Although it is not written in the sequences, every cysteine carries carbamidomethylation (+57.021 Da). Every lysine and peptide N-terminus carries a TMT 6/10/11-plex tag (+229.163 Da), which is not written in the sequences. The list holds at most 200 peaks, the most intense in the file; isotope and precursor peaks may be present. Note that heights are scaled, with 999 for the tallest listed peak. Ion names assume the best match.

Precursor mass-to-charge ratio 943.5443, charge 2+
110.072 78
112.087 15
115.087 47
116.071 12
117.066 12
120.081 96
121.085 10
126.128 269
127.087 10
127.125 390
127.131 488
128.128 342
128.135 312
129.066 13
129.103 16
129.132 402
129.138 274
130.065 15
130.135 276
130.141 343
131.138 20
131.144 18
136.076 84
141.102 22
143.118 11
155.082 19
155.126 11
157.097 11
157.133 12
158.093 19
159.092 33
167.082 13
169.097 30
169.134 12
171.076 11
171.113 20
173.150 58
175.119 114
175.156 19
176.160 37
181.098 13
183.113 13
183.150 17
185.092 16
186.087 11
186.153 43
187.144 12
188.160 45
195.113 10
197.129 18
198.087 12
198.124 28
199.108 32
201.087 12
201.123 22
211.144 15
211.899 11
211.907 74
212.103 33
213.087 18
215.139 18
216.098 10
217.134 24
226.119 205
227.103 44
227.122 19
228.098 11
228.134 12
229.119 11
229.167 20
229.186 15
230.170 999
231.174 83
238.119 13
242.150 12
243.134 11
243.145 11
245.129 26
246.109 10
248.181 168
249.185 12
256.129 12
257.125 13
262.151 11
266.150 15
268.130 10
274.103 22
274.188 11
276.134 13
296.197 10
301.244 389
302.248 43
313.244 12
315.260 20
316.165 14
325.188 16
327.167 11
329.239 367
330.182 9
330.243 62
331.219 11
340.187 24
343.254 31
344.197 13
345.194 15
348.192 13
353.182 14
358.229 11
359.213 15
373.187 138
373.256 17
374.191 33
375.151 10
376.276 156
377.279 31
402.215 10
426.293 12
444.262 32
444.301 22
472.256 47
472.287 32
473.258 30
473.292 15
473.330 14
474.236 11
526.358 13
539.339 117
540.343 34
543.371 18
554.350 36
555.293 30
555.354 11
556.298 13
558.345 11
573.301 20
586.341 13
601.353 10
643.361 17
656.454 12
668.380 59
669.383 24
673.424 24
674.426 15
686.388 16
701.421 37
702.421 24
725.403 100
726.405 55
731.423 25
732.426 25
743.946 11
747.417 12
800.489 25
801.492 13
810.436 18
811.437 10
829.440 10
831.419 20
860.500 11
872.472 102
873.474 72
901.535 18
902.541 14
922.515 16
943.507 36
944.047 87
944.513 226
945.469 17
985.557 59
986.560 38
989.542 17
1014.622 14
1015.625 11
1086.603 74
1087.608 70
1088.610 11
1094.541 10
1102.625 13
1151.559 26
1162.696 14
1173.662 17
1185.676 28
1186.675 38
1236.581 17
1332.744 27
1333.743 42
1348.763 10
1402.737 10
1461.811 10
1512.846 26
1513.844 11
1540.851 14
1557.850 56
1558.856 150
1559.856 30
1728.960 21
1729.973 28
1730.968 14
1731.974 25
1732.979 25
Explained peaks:
* 376.276 = y1 +K
* 539.339 = y2 +Y
* 668.380 = y3 +E
* 725.403 = y4 +G
* 872.472 = y5 +F
* 985.557 = y6 +L
* 1086.603 = y7 +T
* 1185.676 = y8 +V
* 1332.744 = y9 +F
* 1557.850 = y11 +PQ
* 329.239 = b1 +V
* 426.293 = b2 +P
* 554.350 = b3 +Q
* 701.421 = b4 +F
* 800.489 = b5 +V
* 901.535 = b6 +T
* 1014.622 = b7 +L
* 301.244 = a1
* 526.358 = a3
* 673.424 = a4
* 330.182 = int(FVT-H2O)
* 348.192 = int(FVT)
* 373.187 = int(PQF)
* 472.256 = int(PQFV)
* 573.301 = int(PQFVT)
* 686.388 = int(PQFVTL)
* 120.081 = immonium F
* 136.076 = immonium Y
* 230.170 = whole tag
* 126.128 = tag reporter
* 127.125 = tag reporter
* 127.131 = tag reporter
* 128.128 = tag reporter
* 128.135 = tag reporter
* 129.132 = tag reporter
* 129.138 = tag reporter
* 130.135 = tag reporter
* 130.141 = tag reporter
* 131.138 = tag reporter
* 131.144 = tag reporter
* 121.085 = immonium F isotope
* 231.174 = whole tag isotope
* 302.248 = a1 isotope
* 330.243 = b1 isotope
* 374.191 = int(PQF) isotope
* 377.279 = y1 isotope
* 473.258 = int(PQFV) isotope
* 540.343 = y2 isotope
* 555.354 = b3 isotope
* 669.383 = y3 isotope
* 674.426 = a4 isotope
* 702.421 = b4 isotope
* 726.405 = y4 isotope
* 801.492 = b5 isotope
* 873.474 = y5 isotope
* 902.541 = b6 isotope
* 986.560 = y6 isotope
* 1015.625 = b7 isotope
* 1087.608 = y7 isotope
* 1088.610 = y7 2nd isotope
* 1186.675 = y8 isotope
* 1333.743 = y9 isotope
Peptide: VPQFVTLFGEYK 99%
Calculated mass: 1885.0755 Da | Bond coverage: 11 of 11 | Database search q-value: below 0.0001 | Order not fixed by the main ion series: none

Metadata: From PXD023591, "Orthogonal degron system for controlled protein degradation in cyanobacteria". Organism(s): Synechococcus elongatus PCC 7942 = FACHB-805. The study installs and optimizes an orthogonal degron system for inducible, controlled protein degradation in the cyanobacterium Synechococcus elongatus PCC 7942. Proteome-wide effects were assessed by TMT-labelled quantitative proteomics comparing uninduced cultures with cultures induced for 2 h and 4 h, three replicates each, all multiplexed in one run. Sample conditions: strain: PCC 7942; method: TMT labelling, nanoLC-MS/MS Q Exactive HF-X, HCD DDA; mixed conditions: uninduced, 2 h induced, 4 h induced degron system (3 replicates each). Proteins were subjected to digestion with trypsin.